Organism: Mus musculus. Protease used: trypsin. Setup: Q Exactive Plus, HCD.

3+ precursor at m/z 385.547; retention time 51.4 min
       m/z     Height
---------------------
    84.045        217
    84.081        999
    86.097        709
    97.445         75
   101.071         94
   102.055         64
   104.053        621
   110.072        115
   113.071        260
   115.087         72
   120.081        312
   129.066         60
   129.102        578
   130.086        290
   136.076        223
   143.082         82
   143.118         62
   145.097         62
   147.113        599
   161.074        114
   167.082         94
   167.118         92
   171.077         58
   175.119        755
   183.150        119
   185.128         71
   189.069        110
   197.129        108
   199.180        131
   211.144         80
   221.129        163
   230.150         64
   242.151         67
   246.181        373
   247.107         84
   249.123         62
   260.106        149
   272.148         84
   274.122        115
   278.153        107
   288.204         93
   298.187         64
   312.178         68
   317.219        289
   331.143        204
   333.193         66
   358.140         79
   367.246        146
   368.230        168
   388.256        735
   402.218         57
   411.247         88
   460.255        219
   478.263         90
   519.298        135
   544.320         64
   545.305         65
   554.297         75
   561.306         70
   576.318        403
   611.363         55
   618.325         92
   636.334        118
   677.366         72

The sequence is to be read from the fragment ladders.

The precursor ion (m/z 385.547, charge 3+) has a neutral mass of 1153.619 Da.

y ions, from the C-terminus, starting at water plus a proton (19.018):
y1 147.113: +128.095 = K
y2 246.181: +99.068 = V
y3 317.219: +71.038 = A
y4 388.256: +71.037 = A
y5 519.298: +131.042 = M
y6 576.318: +57.020 = G
y7 677.366: +101.048 = T
Difference between MH+ and the last y ion: 477.26 = residues left unassigned

b series read N-terminus first; origin at a proton (1.007):
b2 230.150: +229.143 = a gap (could be K + T, in either order)
b4 478.263: +248.113 = a gap (could be F + T, in either order)
b6 636.334: +158.071 = a gap (could be A + S, or G + T, in either order)

Reading, N- to C-terminus: [229.143][248.113]TGMAAVK (unresolved stretches are given as masses).

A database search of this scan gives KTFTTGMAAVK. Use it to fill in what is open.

229.143 Da is KT, whose residues add up to 229.143.
248.113 Da is FT, whose residues add up to 248.116.
Its calculated mass is 1153.617 Da, and the precursor gives 1153.619.

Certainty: high, 99%
Ions assigned: K-17 immonium at 84.081, y4 at 388.256, M immonium at 104.053, y1 at 147.113, y1-18 at 129.102, y6 at 576.318, y2 at 246.181, F immonium at 120.081, y1-17 at 130.086, y3 at 317.219, b4-18 at 460.255, internal GMAA at 331.143, internal GMA at 260.106, y5 at 519.298, b6 at 636.334, internal MAA at 274.122, b6-18 at 618.325, b4 at 478.263, y7 at 677.366, b5-18 at 561.306, internal AAV at 242.151, b2 at 230.150